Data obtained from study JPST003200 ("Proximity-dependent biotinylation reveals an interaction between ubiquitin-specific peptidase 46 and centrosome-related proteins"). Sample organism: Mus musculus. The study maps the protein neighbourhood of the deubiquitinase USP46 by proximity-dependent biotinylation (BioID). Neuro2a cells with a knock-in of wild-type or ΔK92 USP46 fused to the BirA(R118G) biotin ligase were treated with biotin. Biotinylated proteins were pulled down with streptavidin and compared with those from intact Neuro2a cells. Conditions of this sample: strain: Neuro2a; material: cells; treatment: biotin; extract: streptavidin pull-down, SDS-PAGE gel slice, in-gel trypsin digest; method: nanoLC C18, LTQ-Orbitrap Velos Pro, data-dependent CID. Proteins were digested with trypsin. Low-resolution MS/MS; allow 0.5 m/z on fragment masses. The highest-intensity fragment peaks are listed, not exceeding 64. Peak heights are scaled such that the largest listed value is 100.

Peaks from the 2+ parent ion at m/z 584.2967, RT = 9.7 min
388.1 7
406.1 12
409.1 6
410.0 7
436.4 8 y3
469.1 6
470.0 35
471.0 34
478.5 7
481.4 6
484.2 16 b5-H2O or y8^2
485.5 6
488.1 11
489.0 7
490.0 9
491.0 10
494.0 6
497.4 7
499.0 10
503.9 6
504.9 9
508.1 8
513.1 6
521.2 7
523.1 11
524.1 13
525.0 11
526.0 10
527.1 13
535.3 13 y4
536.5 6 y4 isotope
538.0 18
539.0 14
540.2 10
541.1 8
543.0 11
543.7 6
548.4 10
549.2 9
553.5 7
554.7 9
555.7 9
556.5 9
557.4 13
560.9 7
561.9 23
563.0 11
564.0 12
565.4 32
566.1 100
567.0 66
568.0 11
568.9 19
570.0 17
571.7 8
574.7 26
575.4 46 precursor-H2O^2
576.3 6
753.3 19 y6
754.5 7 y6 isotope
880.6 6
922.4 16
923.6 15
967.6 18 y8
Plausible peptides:
#1 TVTISMVTC[Carbamidomethyl]R (probable)
Calculated monoisotopic mass: 1166.5788 Da; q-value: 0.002; From protein: Acetyl-CoA carboxylase 2 (Acacb, E9Q4Z2); Position in protein: 1915-1924; Protein's organism: Mus musculus; Neutral mass: 1166.579 Da; Stretches of unproven order: T1-V2, T3-I4, S5-M6, T8-R10